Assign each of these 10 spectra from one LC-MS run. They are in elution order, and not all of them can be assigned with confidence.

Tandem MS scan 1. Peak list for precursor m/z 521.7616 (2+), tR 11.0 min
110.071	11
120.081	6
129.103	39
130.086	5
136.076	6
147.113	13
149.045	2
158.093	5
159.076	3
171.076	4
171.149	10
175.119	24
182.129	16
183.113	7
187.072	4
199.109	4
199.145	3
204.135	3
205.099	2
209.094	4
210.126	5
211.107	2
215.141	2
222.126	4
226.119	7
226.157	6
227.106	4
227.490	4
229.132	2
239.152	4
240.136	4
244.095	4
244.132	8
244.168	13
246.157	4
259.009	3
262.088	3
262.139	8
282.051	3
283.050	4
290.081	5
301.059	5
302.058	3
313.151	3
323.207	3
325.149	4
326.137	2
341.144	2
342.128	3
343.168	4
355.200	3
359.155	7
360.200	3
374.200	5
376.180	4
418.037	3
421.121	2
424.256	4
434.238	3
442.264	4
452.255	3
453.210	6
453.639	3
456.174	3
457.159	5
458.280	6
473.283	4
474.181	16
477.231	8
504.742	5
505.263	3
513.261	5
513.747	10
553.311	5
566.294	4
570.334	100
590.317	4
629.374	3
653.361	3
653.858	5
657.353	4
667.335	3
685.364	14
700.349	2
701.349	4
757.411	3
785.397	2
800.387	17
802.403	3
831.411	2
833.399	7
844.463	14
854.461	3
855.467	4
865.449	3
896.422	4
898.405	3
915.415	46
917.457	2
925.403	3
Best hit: no peptide assigned

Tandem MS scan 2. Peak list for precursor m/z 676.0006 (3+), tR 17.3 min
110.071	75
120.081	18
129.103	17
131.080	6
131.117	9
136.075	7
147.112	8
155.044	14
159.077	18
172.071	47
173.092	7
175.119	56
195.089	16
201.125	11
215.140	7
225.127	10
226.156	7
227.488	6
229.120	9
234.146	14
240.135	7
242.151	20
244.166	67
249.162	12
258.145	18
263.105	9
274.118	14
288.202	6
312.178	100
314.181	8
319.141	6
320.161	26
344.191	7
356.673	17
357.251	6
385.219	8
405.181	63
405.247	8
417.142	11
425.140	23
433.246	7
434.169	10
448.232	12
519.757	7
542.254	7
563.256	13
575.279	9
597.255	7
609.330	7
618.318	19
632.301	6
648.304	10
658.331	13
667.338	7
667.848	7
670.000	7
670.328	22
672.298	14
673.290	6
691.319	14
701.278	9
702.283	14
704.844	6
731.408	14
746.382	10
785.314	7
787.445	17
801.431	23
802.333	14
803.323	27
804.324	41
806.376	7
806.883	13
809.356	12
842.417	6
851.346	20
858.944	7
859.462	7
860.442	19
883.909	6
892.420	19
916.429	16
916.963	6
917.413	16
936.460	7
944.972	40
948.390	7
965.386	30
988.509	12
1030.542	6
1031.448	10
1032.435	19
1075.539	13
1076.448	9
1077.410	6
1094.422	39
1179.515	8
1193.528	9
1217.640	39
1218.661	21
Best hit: LQTASDESYKDPTNIQSK selected as M+1
Probability: 15%
Other possibilities: IYVGNAIESTM[Oxidation]LDEGEIR 10%
Interpreted peaks (best match):
129.103,y1-H2O
136.075,immonium Y
147.112,y1
173.092,y3-NH3 2+
225.127,b2-NH3
234.146,y2
242.151,b2
344.191,y3-H2O
385.219,y7-H2O 2+
670.000,p-NH3 3+
787.445,y7
806.376,y14 2+
806.883,y14 2+ M+1
883.909,y16-NH3 2+
892.420,y16 2+
1030.542,y9
Apparently also in the isolation window: SAVENC[Carbamidomethyl]QDSWR (2+), giving b2 159.077, y1 175.119, b3 258.145, y3 448.232, y4 563.256, y5 691.319, y6 851.346, y7 965.386

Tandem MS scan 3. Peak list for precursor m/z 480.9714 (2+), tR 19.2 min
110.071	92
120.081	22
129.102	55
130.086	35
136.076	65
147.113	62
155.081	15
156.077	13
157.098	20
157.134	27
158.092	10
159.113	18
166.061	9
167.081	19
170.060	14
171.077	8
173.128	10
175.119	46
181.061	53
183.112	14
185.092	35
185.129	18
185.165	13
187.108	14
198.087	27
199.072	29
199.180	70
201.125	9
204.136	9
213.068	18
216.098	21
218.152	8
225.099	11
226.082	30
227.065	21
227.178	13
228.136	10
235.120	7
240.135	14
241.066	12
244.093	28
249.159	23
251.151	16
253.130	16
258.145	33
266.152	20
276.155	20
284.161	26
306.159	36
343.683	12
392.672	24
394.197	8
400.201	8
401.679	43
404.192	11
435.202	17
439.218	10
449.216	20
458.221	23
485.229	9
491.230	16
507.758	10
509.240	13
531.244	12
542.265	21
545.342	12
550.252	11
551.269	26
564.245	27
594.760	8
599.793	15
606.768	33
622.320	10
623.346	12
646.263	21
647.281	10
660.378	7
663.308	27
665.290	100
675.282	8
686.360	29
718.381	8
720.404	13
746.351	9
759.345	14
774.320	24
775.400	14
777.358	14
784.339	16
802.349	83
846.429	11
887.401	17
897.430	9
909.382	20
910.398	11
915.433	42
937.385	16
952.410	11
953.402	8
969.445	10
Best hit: no reliable match

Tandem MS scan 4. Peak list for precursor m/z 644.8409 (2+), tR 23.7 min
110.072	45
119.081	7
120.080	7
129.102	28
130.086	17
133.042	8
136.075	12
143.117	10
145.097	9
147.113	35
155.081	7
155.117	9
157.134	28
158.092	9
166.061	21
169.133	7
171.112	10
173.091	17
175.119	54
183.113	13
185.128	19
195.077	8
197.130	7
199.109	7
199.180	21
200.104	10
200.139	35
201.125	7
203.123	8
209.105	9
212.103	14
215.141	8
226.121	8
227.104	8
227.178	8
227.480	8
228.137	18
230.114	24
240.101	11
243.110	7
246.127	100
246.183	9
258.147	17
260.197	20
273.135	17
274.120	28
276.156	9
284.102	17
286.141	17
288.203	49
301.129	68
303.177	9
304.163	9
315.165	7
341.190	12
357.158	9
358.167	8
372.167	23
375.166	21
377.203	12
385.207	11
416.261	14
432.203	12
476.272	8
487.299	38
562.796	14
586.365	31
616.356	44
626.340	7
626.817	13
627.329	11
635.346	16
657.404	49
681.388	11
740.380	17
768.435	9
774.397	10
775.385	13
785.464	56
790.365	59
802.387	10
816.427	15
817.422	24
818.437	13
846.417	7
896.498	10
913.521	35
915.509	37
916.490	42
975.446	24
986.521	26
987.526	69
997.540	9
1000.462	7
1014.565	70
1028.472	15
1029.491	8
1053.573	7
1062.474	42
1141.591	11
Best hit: no peptide assigned

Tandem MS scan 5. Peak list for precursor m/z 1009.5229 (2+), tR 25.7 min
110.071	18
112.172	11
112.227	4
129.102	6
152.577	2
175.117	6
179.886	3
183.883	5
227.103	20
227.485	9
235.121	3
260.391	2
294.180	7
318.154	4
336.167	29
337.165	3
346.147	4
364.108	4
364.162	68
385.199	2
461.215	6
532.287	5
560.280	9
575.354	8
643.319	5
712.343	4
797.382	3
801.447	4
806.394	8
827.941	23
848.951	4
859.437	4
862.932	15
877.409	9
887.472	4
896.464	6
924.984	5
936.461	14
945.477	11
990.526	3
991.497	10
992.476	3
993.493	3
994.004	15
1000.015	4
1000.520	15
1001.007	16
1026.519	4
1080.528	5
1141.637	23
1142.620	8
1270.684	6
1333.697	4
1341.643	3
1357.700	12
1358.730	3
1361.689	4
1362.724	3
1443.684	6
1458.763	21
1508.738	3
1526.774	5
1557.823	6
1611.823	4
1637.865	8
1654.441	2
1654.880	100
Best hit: unknown

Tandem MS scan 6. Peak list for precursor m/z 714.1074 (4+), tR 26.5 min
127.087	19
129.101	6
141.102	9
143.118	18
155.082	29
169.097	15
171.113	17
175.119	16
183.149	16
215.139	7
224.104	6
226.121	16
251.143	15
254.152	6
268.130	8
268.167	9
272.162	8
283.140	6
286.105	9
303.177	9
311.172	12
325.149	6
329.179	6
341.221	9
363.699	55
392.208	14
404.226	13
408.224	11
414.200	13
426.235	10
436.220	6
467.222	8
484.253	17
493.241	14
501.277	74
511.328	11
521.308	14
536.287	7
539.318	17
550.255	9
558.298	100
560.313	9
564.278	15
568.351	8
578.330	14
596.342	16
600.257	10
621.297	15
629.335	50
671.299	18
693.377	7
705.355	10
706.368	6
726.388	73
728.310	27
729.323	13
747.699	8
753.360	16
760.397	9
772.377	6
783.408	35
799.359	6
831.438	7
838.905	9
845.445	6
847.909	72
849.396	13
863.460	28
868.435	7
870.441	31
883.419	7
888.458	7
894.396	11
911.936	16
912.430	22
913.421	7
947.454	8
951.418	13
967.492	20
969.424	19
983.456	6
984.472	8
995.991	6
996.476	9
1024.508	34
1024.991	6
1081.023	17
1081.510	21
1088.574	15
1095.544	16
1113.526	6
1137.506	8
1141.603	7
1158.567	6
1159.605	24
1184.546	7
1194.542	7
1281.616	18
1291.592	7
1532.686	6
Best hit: ILGGFASGQKETTPPSDSLPSLPEPDGR
Probability: 75%
Interpreted peaks:
175.119,y1
341.221,b4
392.208,y7 2+
484.253,y9 2+
536.287,b11-NH3 2+
783.408,y7
831.438,b9
870.441,y8
883.419,y17 2+
967.492,y9
1088.574,b11
1095.544,y21-H2O 2+

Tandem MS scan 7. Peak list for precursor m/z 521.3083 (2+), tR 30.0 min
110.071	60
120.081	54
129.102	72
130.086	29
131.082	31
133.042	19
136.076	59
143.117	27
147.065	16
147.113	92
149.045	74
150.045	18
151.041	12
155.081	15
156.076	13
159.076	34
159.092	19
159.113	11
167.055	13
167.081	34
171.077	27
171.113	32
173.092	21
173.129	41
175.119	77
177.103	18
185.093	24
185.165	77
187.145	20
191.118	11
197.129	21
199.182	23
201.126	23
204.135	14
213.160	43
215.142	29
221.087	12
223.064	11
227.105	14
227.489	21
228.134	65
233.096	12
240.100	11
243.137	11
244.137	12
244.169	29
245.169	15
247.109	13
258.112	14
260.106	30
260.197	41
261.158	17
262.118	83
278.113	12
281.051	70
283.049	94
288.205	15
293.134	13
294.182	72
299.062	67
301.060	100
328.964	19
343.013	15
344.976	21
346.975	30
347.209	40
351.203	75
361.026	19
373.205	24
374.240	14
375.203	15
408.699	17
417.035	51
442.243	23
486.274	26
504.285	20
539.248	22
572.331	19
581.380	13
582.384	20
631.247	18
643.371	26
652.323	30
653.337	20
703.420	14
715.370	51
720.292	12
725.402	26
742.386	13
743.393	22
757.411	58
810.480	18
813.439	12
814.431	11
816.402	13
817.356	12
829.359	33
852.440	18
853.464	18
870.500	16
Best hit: no confident match

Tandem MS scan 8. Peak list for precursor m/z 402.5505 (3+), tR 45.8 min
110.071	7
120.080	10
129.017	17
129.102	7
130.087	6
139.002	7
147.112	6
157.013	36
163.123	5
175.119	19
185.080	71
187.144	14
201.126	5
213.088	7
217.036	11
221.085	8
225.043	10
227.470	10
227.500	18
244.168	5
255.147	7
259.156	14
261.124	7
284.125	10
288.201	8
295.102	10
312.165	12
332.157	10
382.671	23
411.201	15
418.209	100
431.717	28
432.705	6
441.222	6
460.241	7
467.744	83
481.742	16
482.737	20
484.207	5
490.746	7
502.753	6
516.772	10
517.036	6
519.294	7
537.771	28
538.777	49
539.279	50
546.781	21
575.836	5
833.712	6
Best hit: none found

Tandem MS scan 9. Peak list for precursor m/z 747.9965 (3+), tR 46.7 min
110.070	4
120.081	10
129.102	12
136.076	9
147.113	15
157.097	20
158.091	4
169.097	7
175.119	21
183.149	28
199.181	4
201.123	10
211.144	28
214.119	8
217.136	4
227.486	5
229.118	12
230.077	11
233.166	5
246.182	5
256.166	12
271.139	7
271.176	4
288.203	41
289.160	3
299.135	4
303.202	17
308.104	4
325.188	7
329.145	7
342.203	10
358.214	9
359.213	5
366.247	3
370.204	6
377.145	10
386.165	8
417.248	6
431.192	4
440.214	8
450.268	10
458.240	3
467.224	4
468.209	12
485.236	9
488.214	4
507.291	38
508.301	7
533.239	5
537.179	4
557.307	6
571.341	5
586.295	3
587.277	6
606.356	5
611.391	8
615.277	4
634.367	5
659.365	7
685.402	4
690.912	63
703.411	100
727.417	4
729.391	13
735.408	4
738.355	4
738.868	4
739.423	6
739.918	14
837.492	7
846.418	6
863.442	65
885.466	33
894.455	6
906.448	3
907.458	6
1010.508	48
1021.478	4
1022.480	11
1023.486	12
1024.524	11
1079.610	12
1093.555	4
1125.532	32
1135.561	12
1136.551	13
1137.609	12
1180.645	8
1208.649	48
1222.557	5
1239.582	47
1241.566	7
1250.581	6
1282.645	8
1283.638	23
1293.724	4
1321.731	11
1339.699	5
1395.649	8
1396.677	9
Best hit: no confident match
Some peaks fit a peptide that may have been co-isolated: VGVNDFC[Carbamidomethyl]PVGFGVK (2+), giving y1 147.113, b2 157.097, y2 246.182, b3 256.166, y3 303.202, y4 450.268, b5 485.236, y5 507.291, y6 606.356, y7 703.411, y8 863.442, y9 1010.508, y10 1125.532, y11 1239.582

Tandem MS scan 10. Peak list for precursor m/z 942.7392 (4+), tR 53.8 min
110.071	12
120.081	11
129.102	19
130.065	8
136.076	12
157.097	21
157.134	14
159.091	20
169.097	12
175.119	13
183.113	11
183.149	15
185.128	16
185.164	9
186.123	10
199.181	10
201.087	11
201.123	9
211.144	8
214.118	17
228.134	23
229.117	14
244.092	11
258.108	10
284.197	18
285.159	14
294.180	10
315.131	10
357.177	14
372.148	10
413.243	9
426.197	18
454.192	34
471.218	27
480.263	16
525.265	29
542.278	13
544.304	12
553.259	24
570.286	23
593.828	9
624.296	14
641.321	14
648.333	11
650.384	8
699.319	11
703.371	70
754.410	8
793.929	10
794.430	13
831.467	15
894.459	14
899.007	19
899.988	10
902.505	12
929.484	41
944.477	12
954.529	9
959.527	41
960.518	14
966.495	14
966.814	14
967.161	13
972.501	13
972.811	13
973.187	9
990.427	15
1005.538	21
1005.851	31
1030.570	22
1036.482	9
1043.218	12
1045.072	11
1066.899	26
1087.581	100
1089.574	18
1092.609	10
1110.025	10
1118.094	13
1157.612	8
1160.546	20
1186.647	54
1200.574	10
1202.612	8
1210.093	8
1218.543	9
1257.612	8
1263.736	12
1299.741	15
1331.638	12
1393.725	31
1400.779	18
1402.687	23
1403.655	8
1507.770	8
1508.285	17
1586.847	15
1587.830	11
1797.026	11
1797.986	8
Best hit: no peptide assigned

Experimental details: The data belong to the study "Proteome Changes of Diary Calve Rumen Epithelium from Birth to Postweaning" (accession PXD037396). Species sampled: Bos taurus. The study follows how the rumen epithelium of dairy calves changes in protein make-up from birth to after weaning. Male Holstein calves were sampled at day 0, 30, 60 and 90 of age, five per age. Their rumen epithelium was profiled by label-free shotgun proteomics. Experimental condition: strain: Holstein; material: rumen epithelium. Protein cleavage by trypsin. Setup: Q Exactive HF, HCD.